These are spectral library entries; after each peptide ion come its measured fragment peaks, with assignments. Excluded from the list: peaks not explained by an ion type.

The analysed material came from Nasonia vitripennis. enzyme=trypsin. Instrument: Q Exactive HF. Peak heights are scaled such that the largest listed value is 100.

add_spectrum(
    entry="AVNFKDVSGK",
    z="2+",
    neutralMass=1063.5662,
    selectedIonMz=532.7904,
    mass_to_charge=[84.081, 87.056, 120.081, 129.102, 130.086, 143.118, 147.113, 171.113, 186.124, 187.108, 204.134, 214.118, 234.123, 262.118, 276.171, 285.156, 291.165, 343.195, 390.236, 390.713, 404.227, 432.221, 439.222, 447.736, 497.269, 505.259, 524.274, 615.343, 633.355, 675.343, 774.416, 780.424, 876.449, 877.438, 894.468],
    abundance=[12, 8, 3, 19, 6, 100, 10, 41, 4, 1, 14, 4, 10, 3, 1, 20, 12, 1, 16, 2, 2, 2, 10, 34, 15, 18, 2, 1, 25, 8, 2, 22, 2, 10, 40],
    label=["imm. K-NH3", "imm. N", "imm. F", "y1-H2O", "y1-NH3", "a2", "y1", "b2", "y2-H2O", "y2-NH3", "y2", "int VN", "int NF-CO", "int NF", "int FK", "b3", "y3", "int KDV", "y4", "y7++", "a4", "b4", "y8-NH3++", "y8++", "y9++", "y5", "prec-NH3++", "y6-H2O", "y6", "b6", "b7", "y7", "y8-H2O", "y8-NH3", "y8"]
)
Reliability: 99%

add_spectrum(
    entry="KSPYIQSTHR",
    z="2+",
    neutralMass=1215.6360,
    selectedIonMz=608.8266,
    mass_to_charge=[84.081, 175.118, 198.122, 261.124, 501.261, 599.814, 628.315, 741.397, 904.465, 1001.511, 1088.541],
    abundance=[100, 16, 11, 12, 84, 19, 50, 43, 19, 46, 47],
    label=["imm. K-NH3", "y1", "b2-H2O", "int PY", "y8++", "prec-H2O++", "y5", "y6", "y7", "y8", "y9"]
)
Reliability: 99%

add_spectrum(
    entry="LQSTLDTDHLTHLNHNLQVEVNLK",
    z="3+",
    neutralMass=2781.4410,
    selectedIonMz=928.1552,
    mass_to_charge=[214.154, 225.123, 242.149, 260.196, 329.181, 357.214, 374.239, 412.218, 473.309, 597.337, 602.351, 701.422, 779.433, 829.477, 829.947, 847.773, 920.957, 922.148, 922.485, 942.564, 955.025, 977.492, 1011.475, 1012.534, 1041.525, 1054.549, 1056.605, 1063.055, 1091.043, 1112.063, 1120.579, 1155.579, 1168.598, 1177.128, 1193.662, 1219.138, 1227.638, 1262.147, 1262.642, 1271.160, 1307.710, 1318.681, 1326.677, 1557.852, 1589.803, 1658.898],
    abundance=[6, 30, 73, 13, 17, 7, 22, 16, 20, 11, 18, 12, 8, 13, 11, 19, 12, 6, 18, 14, 24, 7, 6, 12, 12, 7, 23, 21, 9, 10, 33, 12, 7, 22, 12, 7, 21, 22, 51, 100, 15, 6, 8, 7, 7, 7],
    label=["a2", "b2-NH3", "b2", "y2", "b3", "y3-NH3", "y3", "b4-H2O", "y4", "y10++", "y5", "y6", "y13++", "y7", "y14++", "y22+++", "b16++", "prec-H2O+++", "prec-NH3+++", "y8", "y16++", "b17++", "b9", "y17++", "b18++", "y18-NH3++", "y9", "y18++", "b19++", "y19-NH3++", "y19++", "b20++", "y20-NH3++", "y20++", "y10", "y21-NH3++", "y21++", "b22++", "y22-NH3++", "y22++", "y11", "b23++", "y23-NH3++", "y13", "b14", "y14"]
)
Reliability: 99%

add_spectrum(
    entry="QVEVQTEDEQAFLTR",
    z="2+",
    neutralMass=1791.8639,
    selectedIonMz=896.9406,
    mass_to_charge=[175.119, 200.139, 210.123, 211.107, 212.103, 219.112, 228.134, 229.118, 230.114, 276.165, 339.165, 340.149, 357.176, 389.250, 438.232, 439.219, 456.246, 536.321, 566.291, 607.354, 660.313, 735.413, 864.455, 887.932, 979.488, 1108.525, 1209.573, 1319.620, 1320.609, 1337.631, 1436.703, 1547.737, 1548.723, 1565.742],
    abundance=[28, 54, 16, 32, 5, 10, 43, 15, 5, 17, 33, 36, 55, 24, 18, 19, 16, 19, 10, 17, 8, 15, 32, 79, 34, 46, 100, 22, 32, 70, 36, 5, 10, 45],
    label=["y1", "a2", "b2-H2O", "b2-NH3", "int QT-H2O", "int AF", "b2", "int VE", "int QT", "y2", "b3-H2O", "b3-NH3", "b3", "y3", "b4-H2O", "b4-NH3", "b4", "y4", "b5-H2O", "y5", "y11-H2O++", "y6", "y7", "prec-H2O++", "y8", "y9", "y10", "y11-H2O", "y11-NH3", "y11", "y12", "y13-H2O", "y13-NH3", "y13"]
)
Reliability: 99%